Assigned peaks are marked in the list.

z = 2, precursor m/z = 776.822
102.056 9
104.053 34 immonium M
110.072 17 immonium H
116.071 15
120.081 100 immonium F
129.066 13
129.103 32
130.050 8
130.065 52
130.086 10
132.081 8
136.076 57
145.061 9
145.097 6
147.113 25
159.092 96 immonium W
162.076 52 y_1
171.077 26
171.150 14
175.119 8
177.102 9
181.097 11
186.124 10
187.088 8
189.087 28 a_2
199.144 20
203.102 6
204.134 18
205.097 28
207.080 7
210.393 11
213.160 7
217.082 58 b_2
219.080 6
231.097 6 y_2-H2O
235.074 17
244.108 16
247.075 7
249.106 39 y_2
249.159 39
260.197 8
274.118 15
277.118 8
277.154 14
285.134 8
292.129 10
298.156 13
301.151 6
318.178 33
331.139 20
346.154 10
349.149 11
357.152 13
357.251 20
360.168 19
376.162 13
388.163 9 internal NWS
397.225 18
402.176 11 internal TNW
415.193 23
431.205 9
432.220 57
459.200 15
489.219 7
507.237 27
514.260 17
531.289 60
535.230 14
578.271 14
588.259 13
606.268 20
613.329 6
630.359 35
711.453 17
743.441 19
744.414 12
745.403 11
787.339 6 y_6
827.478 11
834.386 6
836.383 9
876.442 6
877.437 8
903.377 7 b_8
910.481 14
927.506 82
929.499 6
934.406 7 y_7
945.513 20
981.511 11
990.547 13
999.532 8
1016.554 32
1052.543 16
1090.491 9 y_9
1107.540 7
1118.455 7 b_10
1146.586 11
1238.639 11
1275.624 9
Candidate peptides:
- TDMDGVFHTNWSE[+14.0157] [likely, 75%]

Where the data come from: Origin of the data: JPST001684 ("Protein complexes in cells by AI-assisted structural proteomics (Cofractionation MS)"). organism=Bacillus subtilis subsp. subtilis str. 168. Conditions of this sample: strain: 168. The proteins were cleaved with trypsin. The instrument used was Q Exactive.